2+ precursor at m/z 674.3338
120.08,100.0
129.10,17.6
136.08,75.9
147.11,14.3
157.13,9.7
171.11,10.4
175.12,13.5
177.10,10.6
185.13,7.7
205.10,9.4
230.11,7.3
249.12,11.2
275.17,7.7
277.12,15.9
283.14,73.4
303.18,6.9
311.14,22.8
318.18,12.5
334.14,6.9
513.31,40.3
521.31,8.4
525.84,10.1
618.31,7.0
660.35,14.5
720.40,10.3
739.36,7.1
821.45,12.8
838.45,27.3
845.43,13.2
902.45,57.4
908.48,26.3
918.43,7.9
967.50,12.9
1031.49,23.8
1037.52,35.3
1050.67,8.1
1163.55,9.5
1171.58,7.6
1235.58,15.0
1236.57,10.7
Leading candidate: YFESTAQFVQK, 99%
Molecular formula: C63H90N14O19; Calculated monoisotopic mass: 1346.6507 Da; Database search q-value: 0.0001; Observed mass: 1346.653 Da; Residues the ladder does not order: Y1-F2, A6-Q7, F8-V9
Matched peaks: {"120.08": "immonium F", "129.10": "y1-H2O", "136.08": "immonium Y", "147.11": "y1", "249.12": "FE-CO internal", "275.17": "y2", "277.12": "FE internal", "283.14": "a2", "311.14": "b2", "521.31": "y4", "720.40": "y6", "821.45": "y7", "908.48": "y8", "1037.52": "y9"}
Likely interfering peptide: IGFEGGQM(ox)PIQR/2 at m/z 674.84, with b2 171.11, y1 175.12, y2 303.18, b3 318.18, y4 513.31, y5 660.35, y7 845.43, y8 902.45, y9 1031.49, y11 1235.58

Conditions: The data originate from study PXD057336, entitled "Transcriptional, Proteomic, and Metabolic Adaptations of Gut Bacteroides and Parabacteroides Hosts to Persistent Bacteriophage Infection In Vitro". The digesting enzyme was trypsin. Instrument and fragmentation method: Orbitrap Exploris 480, HCD.